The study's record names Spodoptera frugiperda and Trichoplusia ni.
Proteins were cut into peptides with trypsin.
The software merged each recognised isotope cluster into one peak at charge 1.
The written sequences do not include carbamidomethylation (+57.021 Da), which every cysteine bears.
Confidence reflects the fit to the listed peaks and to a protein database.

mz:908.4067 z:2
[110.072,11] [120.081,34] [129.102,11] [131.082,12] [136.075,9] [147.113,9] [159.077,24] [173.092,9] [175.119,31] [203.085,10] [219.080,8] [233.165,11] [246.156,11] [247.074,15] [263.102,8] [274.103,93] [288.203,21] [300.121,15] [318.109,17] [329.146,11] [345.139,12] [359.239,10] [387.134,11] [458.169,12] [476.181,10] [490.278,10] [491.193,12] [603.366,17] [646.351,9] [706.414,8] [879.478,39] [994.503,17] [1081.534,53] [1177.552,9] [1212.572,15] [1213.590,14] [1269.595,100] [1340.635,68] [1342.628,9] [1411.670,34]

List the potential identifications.
SADMAAGMSDFELMLAR (confidence 99%)

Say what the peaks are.
- y11, 1269.595
- b3, 274.103
- y12, 1340.635
- y9, 1081.534
- y7, 879.478
- y13, 1411.670
- imm(F), 120.081
- y1, 175.119
- b2, 159.077
- y8, 994.503
- y5, 603.366
- ADM internal, 318.109
- DM internal, 247.074
- y10, 1212.572
- a2, 131.082
- b5-H2O, 458.169
- b4-H2O, 387.134
- y2, 246.156
- MA internal, 203.085
- y3, 359.239
- y4, 490.278
- b5, 476.181
- MS internal, 219.080
- DF internal, 263.102